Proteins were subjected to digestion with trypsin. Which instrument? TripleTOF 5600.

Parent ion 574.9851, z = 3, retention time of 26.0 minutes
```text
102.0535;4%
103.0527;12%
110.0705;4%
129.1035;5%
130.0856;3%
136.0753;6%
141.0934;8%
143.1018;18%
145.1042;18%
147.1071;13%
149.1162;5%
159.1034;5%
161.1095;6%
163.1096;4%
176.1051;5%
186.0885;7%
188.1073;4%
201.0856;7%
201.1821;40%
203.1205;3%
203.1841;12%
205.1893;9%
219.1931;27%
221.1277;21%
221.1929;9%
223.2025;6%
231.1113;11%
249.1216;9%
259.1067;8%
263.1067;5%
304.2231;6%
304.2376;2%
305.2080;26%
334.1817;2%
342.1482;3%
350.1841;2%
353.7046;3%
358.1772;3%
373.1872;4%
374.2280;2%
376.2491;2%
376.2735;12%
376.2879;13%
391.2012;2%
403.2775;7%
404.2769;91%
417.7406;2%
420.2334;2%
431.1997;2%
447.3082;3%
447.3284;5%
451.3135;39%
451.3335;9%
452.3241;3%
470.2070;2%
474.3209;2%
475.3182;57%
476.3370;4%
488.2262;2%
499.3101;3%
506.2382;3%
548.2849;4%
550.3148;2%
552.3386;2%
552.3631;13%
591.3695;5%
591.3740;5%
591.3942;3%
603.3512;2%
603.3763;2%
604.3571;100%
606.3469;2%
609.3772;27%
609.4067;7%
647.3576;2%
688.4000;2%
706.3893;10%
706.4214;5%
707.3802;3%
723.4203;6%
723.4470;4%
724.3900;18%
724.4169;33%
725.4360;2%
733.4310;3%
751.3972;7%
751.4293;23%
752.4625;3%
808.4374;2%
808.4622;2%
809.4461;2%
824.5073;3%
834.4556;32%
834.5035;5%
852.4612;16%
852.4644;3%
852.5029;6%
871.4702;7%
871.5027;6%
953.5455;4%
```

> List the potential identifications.
[iTRAQ8plex]-VAEFTFN[Deamidated]GTK[iTRAQ8plex], 99%

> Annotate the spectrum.
| m/z | ion |
|---|---|
| 102.0535 | E immonium |
| 201.0856 | internal-AE |
| 221.1277 | internal-FT-CO |
| 231.1113 | internal-FT-H2O |
| 249.1216 | internal-FT |
| 305.2080 | cleaved tag |
| 353.7046 | y4-H2O++ |
| 376.2879 | a1+ |
| 404.2769 | b1+ |
| 447.3284 | a2+ |
| 451.3135 | y1+ |
| 475.3182 | b2+ |
| 552.3631 | y2+ |
| 591.3740 | y3-H2O+ |
| 604.3571 | b3+ |
| 609.3772 | y3+ |
| 706.3893 | y4-H2O+ |
| 707.3802 | y4-NH3+ |
| 724.4169 | y4+ |
| 733.4310 | b4-H2O+ |
| 751.4293 | b4+ |
| 834.4556 | b5-H2O+ |
| 852.4644 | b5+ |
| 871.4702 | y5+ |

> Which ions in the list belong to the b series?
b1, b2, b3, b4 and b5.

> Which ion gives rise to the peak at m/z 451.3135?
m/z 451.3135 is assigned as y1+, that is, the last residue (K), charge 1+.

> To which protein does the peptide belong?
Aconitate hydratase (Ahy_Scaffold1g107159, A0A444WUR2), residues 418 to 427.

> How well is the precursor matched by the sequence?
Calculated m/z: 574.9889; error: -6.7 ppm.